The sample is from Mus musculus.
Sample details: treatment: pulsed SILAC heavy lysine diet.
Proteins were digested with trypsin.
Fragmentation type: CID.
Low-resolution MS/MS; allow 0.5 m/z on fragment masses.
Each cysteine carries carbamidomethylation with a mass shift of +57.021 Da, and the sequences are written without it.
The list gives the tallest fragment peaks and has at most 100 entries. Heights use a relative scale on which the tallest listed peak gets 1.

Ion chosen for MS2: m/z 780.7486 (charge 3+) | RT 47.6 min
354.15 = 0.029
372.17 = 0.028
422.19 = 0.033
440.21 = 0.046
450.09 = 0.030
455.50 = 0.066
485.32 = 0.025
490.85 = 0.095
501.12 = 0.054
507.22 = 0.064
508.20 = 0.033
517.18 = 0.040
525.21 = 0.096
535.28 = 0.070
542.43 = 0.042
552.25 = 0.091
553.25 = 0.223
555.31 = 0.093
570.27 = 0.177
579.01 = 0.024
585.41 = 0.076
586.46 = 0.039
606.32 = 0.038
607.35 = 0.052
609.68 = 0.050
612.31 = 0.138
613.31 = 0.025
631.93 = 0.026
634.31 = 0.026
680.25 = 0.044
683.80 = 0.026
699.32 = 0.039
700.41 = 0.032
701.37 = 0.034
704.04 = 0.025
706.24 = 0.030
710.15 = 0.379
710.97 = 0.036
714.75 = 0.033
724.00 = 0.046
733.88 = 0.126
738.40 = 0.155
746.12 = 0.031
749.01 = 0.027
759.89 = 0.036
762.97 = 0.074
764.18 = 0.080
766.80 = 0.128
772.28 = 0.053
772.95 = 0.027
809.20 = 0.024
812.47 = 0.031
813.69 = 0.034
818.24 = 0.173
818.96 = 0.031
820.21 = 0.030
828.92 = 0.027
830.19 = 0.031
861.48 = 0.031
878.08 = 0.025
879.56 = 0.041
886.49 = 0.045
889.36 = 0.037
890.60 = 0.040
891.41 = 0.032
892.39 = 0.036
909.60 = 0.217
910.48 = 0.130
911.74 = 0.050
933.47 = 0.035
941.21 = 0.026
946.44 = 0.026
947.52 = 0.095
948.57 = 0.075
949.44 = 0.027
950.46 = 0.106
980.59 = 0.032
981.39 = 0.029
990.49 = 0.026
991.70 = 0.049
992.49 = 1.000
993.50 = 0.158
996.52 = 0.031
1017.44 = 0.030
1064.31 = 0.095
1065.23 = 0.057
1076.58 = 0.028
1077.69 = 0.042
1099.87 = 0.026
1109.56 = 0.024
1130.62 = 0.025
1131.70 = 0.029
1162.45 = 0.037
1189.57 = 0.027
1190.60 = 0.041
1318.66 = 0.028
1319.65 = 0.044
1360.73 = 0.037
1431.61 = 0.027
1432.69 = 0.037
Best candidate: (carb)-VAPEEHPTLLTEAPLNPKANR [85%]; or anything else [15%]
Modified residues: carbamylation on the N-terminus | Formula: C102H166N30O33 | Matched intensity: 25% | Precursor neutral mass: 2339.224 Da | Residues the ladder does not order: V1-A2, P3-E4, E5-H6, P7-L10, P14-L15, P17-R21
Fragment assignments:
m/z 440.21: b(4)
m/z 490.85: y(9) 2+
m/z 552.25: b(5)-NH3
m/z 555.31: y(10) 2+
m/z 585.41: y(5)
m/z 586.46: y(5) isotope
m/z 699.32: y(6)
m/z 706.24: b(6)
m/z 710.15: y(19) 3+ or y(13)-H2O 2+
m/z 818.24: y(15) 2+
m/z 909.60: y(8)
m/z 910.48: y(8) isotope
m/z 980.59: y(9)
m/z 1064.31: y(19) 2+
m/z 1109.56: y(10)
m/z 1130.62: b(10)
m/z 1360.73: b(12)
m/z 1431.61: b(13)